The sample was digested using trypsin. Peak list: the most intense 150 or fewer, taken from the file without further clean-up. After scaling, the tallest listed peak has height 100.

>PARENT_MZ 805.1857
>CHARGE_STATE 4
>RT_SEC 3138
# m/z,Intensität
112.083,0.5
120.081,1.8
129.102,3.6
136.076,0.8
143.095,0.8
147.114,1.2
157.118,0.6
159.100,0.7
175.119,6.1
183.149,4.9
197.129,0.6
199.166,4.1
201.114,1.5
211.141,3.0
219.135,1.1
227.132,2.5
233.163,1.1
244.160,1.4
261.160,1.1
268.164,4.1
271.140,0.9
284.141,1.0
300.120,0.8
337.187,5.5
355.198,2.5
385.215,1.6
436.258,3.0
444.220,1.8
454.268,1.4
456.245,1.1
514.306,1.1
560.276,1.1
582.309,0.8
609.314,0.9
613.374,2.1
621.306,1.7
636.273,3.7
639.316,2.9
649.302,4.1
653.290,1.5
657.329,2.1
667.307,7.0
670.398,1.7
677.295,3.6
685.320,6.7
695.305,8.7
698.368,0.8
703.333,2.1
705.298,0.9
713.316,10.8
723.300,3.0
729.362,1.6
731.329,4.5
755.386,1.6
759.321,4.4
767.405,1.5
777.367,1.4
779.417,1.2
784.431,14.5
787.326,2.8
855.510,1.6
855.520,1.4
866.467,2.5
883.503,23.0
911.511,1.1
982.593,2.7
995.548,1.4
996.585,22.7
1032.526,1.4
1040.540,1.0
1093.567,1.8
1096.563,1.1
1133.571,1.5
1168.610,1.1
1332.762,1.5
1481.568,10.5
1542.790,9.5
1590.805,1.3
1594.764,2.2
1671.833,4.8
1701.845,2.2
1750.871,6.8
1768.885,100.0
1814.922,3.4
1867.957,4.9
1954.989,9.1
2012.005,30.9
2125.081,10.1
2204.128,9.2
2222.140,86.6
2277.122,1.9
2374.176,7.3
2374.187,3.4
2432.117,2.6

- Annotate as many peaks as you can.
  [(1768.885, "y16"), (2222.140, "y21"), (2012.005, "y19"), (883.503, "b9"), (996.585, "b10"), (784.431, "b8"), (2125.081, "y20"), (1542.790, "y14"), (2204.128, "y21-H2O"), (1954.989, "y18"), (1750.871, "y16-H2O"), (175.119, "y1"), (1867.957, "y17"), (1671.833, "y15"), (268.164, "int. PLG"), (866.467, "b9-NH3"), (355.198, "int. PLGS"), (613.374, "b6"), (444.220, "y4"), (729.362, "y6"), (855.510, "a9"), (1332.762, "b14-H2O"), (767.405, "b8-NH3"), (454.268, "int. PLGSV"), (514.306, "b5"), (271.140, "int. NVG"), (582.309, "y5-H2O"), (197.129, "int. VP")]

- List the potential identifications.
  KASLNVGNVLPLGSVPEGTIISNVEERPGDR
P(correct): 99%

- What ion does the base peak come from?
  The peak at m/z 1768.885 comes from y16, that is, the last 16 residues (PEGTIISNVEERPGDR), charge 1+.

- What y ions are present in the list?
  y1, y4, y6, y14, y15, y16, y17, y18, y19, y20 and y21.